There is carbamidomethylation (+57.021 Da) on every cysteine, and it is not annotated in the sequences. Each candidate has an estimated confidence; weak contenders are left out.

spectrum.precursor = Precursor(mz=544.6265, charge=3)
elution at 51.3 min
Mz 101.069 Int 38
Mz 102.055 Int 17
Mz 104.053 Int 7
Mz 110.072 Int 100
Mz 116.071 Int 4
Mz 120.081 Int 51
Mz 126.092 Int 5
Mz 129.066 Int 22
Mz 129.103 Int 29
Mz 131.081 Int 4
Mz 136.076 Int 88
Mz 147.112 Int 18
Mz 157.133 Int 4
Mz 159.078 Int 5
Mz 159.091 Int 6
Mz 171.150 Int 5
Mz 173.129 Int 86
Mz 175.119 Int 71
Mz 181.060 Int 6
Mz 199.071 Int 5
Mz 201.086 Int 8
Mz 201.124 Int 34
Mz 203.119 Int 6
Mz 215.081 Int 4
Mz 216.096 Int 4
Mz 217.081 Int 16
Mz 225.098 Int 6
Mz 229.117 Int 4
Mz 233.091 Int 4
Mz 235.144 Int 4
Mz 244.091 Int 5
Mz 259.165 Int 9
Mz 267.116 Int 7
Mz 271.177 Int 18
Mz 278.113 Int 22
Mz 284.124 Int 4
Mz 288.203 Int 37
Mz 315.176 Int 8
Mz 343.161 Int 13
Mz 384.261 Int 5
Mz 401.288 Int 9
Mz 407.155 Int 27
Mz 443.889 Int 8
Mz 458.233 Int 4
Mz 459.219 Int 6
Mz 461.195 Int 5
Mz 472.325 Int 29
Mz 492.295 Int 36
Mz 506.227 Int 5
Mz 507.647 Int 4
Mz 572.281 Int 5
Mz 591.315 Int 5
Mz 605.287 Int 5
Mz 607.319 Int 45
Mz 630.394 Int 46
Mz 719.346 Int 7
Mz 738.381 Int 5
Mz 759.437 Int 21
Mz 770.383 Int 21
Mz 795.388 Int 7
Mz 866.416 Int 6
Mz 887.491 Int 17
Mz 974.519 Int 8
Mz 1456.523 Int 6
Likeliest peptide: TVTDLQSGAESAALLR (confidence 0.99)
Modified residues: none
Error: +3.1 ppm
Explained intensity: 35%
From protein: Ribokinase (rbsK, A0A0B7GQJ8)
Location: 196-211
Observed mass: 1630.858 Da
Explained peaks:
imm E: 102.06
a2: 173.13
y1: 175.12
b2: 201.12
y2-17: 271.18
y2: 288.20
y3-17: 384.26
y3: 401.29
y4: 472.33
y6: 630.39
y7: 759.44
y9: 887.49
y10: 974.52

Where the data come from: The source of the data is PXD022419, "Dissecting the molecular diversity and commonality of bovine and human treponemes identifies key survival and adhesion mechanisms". Recorded for this sample: material: cell pellet. The sample was digested using trypsin. Spectra from Q Exactive.